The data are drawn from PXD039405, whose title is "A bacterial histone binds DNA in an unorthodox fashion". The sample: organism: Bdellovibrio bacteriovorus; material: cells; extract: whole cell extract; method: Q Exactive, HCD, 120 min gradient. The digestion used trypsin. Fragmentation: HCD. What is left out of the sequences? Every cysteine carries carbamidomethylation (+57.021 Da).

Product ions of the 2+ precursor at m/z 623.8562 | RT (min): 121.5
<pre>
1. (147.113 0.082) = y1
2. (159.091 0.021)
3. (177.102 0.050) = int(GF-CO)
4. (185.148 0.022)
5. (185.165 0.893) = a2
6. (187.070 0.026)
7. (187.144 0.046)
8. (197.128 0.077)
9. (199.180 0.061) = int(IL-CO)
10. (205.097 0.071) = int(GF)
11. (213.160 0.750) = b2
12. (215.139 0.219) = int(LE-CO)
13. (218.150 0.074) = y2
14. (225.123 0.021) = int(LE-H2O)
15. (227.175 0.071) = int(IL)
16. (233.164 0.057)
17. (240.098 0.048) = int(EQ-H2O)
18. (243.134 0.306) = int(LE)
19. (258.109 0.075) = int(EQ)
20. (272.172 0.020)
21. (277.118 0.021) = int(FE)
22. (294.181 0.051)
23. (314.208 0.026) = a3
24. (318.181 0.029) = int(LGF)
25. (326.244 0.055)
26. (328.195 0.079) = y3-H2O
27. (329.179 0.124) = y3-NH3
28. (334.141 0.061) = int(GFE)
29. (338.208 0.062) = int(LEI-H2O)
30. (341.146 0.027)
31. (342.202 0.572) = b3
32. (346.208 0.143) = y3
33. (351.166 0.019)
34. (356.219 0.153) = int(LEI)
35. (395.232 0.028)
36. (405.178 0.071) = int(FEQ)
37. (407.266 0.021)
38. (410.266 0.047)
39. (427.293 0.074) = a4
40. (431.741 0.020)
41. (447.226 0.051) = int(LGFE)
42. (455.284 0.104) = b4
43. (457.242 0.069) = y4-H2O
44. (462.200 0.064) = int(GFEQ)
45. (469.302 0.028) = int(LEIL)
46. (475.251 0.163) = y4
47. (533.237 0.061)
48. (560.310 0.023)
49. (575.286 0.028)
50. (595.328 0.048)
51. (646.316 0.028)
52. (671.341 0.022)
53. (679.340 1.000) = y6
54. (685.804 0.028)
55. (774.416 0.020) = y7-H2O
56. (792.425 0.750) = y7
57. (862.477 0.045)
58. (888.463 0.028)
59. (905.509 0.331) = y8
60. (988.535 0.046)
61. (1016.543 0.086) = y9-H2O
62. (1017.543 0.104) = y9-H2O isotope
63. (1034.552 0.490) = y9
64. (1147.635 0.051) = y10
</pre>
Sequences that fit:
1. VLEILGFEQAK [0.99]
PTMs: none
Elemental formula: C58H95N13O17
Calculated monoisotopic mass: 1245.6969 Da
Precursor mass error: +0.8 ppm
Explained intensity: 89%
Bonds covered: 9 of 10
Protein match: Arginine--tRNA ligase (argS, Q6MLI2)
Residues: 356-366
Species: Bdellovibrio bacteriovorus